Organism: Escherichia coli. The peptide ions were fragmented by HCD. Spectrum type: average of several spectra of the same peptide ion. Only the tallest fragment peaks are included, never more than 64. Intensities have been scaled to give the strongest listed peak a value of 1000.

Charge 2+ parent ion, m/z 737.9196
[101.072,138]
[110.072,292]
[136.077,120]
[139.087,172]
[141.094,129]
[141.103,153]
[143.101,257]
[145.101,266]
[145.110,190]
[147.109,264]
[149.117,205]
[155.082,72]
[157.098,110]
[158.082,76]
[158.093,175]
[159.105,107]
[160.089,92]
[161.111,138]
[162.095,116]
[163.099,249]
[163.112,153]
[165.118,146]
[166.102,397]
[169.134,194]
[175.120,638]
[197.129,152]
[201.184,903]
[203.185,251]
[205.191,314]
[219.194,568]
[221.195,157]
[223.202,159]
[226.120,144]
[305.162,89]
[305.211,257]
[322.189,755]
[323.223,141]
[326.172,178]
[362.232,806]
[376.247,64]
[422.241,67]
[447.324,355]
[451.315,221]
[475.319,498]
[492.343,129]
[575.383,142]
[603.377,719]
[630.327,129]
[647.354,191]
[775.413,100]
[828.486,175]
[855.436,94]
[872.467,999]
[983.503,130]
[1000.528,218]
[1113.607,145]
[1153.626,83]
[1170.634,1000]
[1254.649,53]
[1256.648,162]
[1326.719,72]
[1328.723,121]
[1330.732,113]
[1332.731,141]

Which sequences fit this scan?
[iTRAQ8plex]-GLQPGAPVEFR [99%]

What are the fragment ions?
872.467 -> y8, 362.232 -> b1, 322.189 -> y2, 603.377 -> b3, 175.120 -> y1, 475.319 -> b2, 447.324 -> a2, 305.211 -> tag ion, 1000.528 -> y9, 169.134 -> int(PV-CO), 647.354 -> y5, 326.172 -> int(PVE), 828.486 -> b6, 158.093 -> y1-NH3, 197.129 -> int(PV), 1113.607 -> y10, 226.120 -> int(QP), 575.383 -> a3, 101.072 -> Imm-Q, 983.503 -> y9-NH3, 630.327 -> y5-NH3, 775.413 -> y7, 855.436 -> y8-NH3, 305.162 -> y2-NH3, 155.082 -> int(PG), 422.241 -> int(PGAPV)

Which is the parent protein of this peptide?
Intermembrane transport protein PqiB (pqiB, P43671), residues 298 to 308.